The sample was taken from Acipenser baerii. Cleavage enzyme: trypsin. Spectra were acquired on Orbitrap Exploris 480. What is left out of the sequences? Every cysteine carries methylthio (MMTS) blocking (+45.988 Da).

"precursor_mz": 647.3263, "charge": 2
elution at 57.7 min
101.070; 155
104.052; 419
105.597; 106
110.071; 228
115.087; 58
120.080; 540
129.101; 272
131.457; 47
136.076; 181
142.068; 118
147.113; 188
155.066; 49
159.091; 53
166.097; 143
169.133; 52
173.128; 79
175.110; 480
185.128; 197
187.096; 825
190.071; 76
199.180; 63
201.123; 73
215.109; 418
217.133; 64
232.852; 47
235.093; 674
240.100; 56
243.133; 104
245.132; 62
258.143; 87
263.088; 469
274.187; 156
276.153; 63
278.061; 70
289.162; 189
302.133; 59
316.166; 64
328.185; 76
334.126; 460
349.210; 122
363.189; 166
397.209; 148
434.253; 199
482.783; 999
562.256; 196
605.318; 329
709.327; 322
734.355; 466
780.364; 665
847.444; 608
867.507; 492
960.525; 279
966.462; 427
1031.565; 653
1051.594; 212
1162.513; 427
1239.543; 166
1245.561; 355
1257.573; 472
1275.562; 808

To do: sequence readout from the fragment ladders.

The precursor at m/z 647.3263 with charge 2+ has a neutral mass of 1292.638 Da.

For the y series, read from the C-terminus and start from water plus a proton (19.018):
y1 147.113: +128.095 = K
y2 276.153: +129.040 = E
y3 363.189: +87.036 = S
y5 605.318: +242.129 = a gap that may be E + L/I, or K + N (this step gives no order)
y6 734.355: +129.037 = E
y7 847.444: +113.089 = L/I
y8 960.525: +113.081 = L/I
y9 1031.565: +71.040 = A
How far from the last y ion to MH+? 262.08 = a gap that may be C(+45.99) + L/I, or D + F, or D + M(+15.99), or M + M (this step gives no order)

With a proton (1.007) as the starting point, the b ladder from the N-terminus reads:
b2 263.088: +262.081 = a gap that may be C(+45.99) + L/I, or D + F, or D + M(+15.99), or M + M (this step gives no order)
b3 334.126: +71.038 = A

So far the sequence reads [gap 262.081]ALLE[gap 242.129]SEK, with masses in place of the unread parts. I and L are not distinguished.

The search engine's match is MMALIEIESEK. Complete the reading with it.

MM weighs 262.081, for the gap of 262.081.
IE weighs 242.127, for the gap of 242.129.
Total: 1292.636 Da calculated, 1292.638 Da from the precursor.

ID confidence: 99%
Fragment assignments: 147.113 y1, 276.153 y2, 363.189 y3, 605.318 y5, 734.355 y6, 847.444 y7, 960.525 y8, 1031.565 y9, 263.088 b2, 334.126 b3, 129.101 y1-H2O, 258.143 y2-H2O, 235.093 a2, 316.166 int(MAL), 104.052 M immonium